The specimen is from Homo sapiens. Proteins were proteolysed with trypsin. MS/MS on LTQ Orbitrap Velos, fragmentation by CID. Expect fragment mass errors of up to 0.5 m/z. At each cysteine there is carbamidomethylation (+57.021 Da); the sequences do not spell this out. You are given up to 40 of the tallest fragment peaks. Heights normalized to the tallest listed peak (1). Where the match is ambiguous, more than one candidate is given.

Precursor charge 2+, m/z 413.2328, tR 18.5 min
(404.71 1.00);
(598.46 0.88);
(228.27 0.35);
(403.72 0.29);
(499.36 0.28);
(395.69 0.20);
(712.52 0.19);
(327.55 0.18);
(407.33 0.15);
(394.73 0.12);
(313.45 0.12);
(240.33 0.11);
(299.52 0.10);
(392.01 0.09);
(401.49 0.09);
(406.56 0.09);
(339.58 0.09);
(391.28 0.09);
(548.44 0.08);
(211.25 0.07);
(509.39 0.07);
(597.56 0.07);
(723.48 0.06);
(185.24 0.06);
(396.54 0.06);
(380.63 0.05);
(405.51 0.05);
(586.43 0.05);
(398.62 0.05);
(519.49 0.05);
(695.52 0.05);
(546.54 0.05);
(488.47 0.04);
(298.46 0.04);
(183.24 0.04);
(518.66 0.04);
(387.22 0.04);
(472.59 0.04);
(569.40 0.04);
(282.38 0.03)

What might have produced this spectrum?
LNVCVSK[Label:13C(6)]
Estimated probability: 99%

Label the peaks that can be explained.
{"y2": 240.33, "y4": 499.36, "y5": 598.46, "y6": 712.52, "b2": 228.27, "b5": 586.43, "y6-NH3": 695.52, "b2-NH3": 211.25, "b5-NH3": 569.40, "precursor-H2O^2": 404.71}

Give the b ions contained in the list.
b2 and b5.

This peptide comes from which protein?
Heterogeneous nuclear ribonucleoprotein L-like (HNRNPLL, Q8WVV9), residues 402 to 408; number of other genes with the same peptide: 1.

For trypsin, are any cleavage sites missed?
No, none.

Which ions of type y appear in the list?
y2, y4, y5 and y6.